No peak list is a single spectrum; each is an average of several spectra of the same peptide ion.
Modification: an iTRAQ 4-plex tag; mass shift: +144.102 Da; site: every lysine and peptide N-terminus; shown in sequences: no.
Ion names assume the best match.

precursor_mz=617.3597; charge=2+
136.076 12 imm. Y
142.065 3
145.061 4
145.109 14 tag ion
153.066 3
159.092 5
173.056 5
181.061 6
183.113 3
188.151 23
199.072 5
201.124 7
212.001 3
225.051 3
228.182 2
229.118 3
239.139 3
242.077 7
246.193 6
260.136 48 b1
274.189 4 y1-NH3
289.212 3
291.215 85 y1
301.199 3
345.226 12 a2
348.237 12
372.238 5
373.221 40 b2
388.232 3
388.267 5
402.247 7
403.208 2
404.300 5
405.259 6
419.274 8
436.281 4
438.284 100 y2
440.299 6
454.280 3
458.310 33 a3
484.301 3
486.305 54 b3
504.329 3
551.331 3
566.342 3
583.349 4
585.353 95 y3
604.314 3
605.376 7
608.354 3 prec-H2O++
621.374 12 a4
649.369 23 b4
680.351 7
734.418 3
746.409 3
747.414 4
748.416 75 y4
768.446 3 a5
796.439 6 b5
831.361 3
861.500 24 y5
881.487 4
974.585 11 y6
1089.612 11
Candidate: DLLYFFK
Conf.: high
PTMs: only the fixed ones
Elemental formula: C57[13C]6H92N10[15N]2O13
Bonds covered: 6 of 6
Order taken from the database: none

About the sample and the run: The biological material was derived from Plasmodium falciparum. These are HCD spectra.